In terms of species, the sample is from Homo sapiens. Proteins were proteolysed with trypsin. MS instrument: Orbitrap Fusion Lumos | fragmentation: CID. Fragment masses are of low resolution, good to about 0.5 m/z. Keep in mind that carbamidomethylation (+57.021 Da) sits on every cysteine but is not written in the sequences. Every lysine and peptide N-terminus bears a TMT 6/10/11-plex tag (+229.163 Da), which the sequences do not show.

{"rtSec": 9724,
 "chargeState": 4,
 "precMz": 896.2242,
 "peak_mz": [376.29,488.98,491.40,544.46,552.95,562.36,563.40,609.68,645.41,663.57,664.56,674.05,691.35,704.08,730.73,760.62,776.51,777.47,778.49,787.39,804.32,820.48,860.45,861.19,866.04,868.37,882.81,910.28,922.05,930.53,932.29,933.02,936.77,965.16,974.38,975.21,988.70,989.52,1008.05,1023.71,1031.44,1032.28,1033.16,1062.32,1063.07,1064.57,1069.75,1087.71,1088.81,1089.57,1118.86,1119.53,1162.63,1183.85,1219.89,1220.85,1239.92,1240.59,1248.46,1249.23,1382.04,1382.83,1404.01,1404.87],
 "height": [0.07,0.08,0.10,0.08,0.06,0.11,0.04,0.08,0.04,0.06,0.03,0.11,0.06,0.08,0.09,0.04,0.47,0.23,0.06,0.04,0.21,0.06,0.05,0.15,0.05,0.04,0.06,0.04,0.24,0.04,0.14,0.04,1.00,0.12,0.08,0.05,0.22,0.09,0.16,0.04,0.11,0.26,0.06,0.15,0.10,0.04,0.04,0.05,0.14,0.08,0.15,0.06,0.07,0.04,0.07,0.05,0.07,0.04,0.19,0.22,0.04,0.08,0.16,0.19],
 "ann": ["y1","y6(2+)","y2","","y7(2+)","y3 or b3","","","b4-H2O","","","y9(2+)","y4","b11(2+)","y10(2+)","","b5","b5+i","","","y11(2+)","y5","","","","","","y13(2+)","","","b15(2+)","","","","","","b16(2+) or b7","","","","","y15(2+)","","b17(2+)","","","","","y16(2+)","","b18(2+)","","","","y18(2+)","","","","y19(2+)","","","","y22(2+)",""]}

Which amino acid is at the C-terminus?
It is lysine (K).

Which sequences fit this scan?
ANFTLPDVGDFLDEVLFIELQREEADK (0.99)

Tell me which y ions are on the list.
y1, y2, y4, y5, y6, y7, y9, y10, y11, y13, y15, y16, y18, y19 and y22.